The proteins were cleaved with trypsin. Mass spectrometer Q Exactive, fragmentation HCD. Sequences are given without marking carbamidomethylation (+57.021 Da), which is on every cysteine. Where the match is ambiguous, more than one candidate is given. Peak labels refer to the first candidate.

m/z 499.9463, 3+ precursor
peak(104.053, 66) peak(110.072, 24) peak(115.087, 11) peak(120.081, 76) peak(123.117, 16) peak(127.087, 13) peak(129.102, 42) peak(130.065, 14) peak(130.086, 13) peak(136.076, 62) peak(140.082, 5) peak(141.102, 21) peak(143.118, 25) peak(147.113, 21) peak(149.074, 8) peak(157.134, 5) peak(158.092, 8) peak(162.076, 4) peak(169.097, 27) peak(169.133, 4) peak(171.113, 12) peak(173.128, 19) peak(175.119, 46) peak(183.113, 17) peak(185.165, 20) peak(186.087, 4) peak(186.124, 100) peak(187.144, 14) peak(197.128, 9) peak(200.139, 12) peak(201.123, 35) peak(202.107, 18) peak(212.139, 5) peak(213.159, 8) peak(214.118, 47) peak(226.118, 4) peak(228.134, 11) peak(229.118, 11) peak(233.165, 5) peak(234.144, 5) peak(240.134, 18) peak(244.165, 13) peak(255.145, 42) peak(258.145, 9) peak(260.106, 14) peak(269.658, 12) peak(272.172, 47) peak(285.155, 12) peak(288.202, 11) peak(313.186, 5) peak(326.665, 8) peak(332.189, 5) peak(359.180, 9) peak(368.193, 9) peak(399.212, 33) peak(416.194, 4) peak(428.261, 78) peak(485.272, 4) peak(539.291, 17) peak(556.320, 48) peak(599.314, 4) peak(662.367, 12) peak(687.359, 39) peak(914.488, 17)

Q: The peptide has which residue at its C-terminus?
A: The residue is arginine (R).

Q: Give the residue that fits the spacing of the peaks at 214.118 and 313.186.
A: The interval measures 99.068 and matches valine (V), residue mass 99.068.

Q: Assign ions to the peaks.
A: M immonium at 104.053; int GL-28 at 143.118; y1-17 at 158.092; int VP-28 at 169.133; int GL at 171.113; int VT-28 at 173.128; y1 at 175.119; int VT-18 at 183.113; int QG at 186.087; y3^2 at 186.124; int VP at 197.128; int VT at 201.123; b2 at 214.118; int GLG at 228.134; int VTG-18 at 240.134; y2-17 at 255.145; int VTG at 258.145; int MQ at 260.106; y2 at 272.172; int QGV at 285.155; b3 at 313.186; int MQGV at 416.194; y4 at 428.261; y5-17 at 539.291; y5 at 556.320; y6 at 687.359; y9 at 914.488

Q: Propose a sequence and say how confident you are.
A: NVVTGLGGIMQGVPR
Certainty: 0.99